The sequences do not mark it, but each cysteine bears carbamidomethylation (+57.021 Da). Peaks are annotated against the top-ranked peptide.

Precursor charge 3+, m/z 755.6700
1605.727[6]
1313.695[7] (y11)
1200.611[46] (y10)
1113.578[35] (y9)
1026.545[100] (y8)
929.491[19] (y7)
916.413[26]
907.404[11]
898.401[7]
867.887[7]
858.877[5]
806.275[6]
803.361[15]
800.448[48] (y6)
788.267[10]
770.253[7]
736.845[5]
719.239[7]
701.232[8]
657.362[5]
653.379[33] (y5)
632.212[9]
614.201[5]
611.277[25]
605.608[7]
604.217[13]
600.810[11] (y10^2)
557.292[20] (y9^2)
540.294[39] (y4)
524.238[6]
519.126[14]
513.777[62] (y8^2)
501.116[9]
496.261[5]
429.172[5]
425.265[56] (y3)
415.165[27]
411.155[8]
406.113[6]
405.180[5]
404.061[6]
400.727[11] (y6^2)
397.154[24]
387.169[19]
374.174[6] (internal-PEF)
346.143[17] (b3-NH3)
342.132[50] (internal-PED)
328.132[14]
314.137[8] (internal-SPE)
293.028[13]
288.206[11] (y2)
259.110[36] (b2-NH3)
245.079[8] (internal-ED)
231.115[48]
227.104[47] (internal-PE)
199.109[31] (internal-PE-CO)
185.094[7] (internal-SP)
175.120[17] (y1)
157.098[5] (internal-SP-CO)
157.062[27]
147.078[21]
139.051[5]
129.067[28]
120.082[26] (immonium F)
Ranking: {"QFSSPEDCLSSPEFLDHIR picked at isotope +1": "50%", "Q[Deamidated]FSSPEDCLSSPEFLDHIR": "35%"}
Either deamidation, or the instrument picked a heavier isotope.
Protein match: Neuroglobin (NGB, Q9NPG2) | Location: 48-66 | Protein's organism: Homo sapiens

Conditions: Sample: Homo sapiens. Enzyme: trypsin. Fragmented by HCD.